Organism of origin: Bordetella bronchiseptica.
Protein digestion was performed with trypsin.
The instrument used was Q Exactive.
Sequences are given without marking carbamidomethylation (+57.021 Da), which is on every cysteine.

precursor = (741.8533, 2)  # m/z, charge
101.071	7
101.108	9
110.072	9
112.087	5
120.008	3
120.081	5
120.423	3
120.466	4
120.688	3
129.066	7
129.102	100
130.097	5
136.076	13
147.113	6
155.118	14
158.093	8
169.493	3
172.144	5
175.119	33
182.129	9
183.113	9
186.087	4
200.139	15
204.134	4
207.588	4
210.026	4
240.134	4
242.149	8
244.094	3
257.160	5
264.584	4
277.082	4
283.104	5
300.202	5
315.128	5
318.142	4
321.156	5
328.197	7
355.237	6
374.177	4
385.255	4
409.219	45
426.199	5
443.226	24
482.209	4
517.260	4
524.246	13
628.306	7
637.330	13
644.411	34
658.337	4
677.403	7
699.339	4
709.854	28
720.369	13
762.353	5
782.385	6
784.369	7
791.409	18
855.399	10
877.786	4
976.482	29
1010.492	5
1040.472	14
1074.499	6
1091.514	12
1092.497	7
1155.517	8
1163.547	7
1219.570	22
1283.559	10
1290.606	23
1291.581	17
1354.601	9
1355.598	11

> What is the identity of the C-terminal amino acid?
R, arginine.

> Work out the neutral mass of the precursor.
1481.692 Da, calculated as (m/z − 1.00728) × 2.

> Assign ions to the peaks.
* 175.12 = y1 +R
* 409.22 = y3 +AY
* 524.25 = y4 +D
* 637.33 = y5 +I
* 784.37 = y6 +M[+15.9949]
* 855.40 = y7 +A
* 1040.47 = y9 +GQ
* 1155.52 = y10 +D
* 1283.56 = y12 +GA
* 1354.60 = y13 +A
* 200.14 = b2 +KA
* 257.16 = b3 +G
* 328.20 = b4 +A
* 443.23 = b5 +D
* 628.31 = b7 +GQ
* 699.34 = b8 +A
* 1074.50 = b11 +M[+15.9949]ID
* 158.09 = y1-NH3
* 321.16 = y2-NH3
* 720.37 = y6-CH4SO
* 791.41 = y7-CH4SO
* 976.48 = y9-CH4SO
* 1091.51 = y10-CH4SO
* 1219.57 = y12-CH4SO
* 1290.61 = y13-CH4SO
* 182.13 = b2-H2O
* 183.11 = b2-NH3
* 240.13 = b3-NH3
* 426.20 = b5-NH3
* 1010.49 = b11-CH4SO
* 1291.58 = b13-NH3
* 101.11 = a1
* 172.14 = a2
* 300.20 = a4
* 709.85 = precursor-CH4SO(2+)
* 244.09 = internal GAD
* 315.13 = internal AGAD
* 101.07 = imm. Q
* 112.09 = imm. R-NH3
* 136.08 = imm. Y
* 1355.60 = y13 13C

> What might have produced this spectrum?
KAGADGQAM[+15.9949]IDAYR - almost certain

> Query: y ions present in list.
y1, y3, y4, y5, y6, y7, y9, y10, y12 and y13.

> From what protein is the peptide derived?
Exported protein (BB2985, A0A0H3LNM5), residues 346 to 359.

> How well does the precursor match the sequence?
Compared with the calculated m/z (741.8539), the error amounts to -0.8 ppm.

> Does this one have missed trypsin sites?
Missed sites: 1, after K1.